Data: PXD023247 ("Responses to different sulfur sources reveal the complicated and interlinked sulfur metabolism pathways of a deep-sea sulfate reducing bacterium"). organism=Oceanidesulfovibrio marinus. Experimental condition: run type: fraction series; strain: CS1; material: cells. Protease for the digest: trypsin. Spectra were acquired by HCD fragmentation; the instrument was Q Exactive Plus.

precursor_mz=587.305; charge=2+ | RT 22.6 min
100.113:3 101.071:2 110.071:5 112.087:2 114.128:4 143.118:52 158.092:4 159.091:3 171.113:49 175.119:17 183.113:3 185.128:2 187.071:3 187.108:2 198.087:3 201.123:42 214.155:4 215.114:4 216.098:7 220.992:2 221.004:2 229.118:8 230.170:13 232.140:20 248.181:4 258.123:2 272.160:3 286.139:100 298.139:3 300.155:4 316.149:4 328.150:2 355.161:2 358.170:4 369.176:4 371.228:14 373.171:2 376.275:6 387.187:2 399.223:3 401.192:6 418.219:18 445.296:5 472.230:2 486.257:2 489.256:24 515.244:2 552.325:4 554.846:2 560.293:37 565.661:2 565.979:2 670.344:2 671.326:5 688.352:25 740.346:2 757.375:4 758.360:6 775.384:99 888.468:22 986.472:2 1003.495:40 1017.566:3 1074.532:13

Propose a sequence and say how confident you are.
VADISQAAWGR
Confidence: 99%

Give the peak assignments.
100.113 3 ?
101.071 2 immonium Q
110.071 5 ?
112.087 2 immonium R-NH3
114.128 4 ?
143.118 52 a2
158.092 4 y1-NH3
159.091 3 immonium W
171.113 49 b2
175.119 17 y1
183.113 3 internal IS-H2O
185.128 2 ?
187.071 3 internal AD
187.108 2 ?
198.087 3 internal SQ-H2O
201.123 42 internal IS
214.155 4 ?
215.114 4 y2-NH3
216.098 7 internal SQ
220.992 2 ?
221.004 2 ?
229.118 8 internal DI
230.170 13 ?
232.140 20 y2
248.181 4 ?
258.123 2 internal AW
272.160 3 ?
286.139 100 b3
298.139 3 internal DIS-H2O
300.155 4 internal ADI
316.149 4 internal DIS
328.150 2 ?
355.161 2 ?
358.170 4 internal SQAA
369.176 4 ?
371.228 14 a4
373.171 2 ?
376.275 6 ?
387.187 2 internal ADIS
399.223 3 b4
401.192 6 y3-NH3
418.219 18 y3
445.296 5 ?
472.230 2 y4-NH3
486.257 2 b5
489.256 24 y4
515.244 2 ?
552.325 4 ?
554.846 2 ?
560.293 37 y5
565.661 2 ?
565.979 2 ?
670.344 2 ?
671.326 5 y6-NH3
688.352 25 y6
740.346 2 ?
757.375 4 y7-H2O
758.360 6 y7-NH3
775.384 99 y7
888.468 22 y8
986.472 2 y9-NH3
1003.495 40 y9
1017.566 3 ?
1074.532 13 y10

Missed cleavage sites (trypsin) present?
No.

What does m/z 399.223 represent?
m/z 399.223 is identified as b4, representing the first 4 residues (VADI), charge 1+.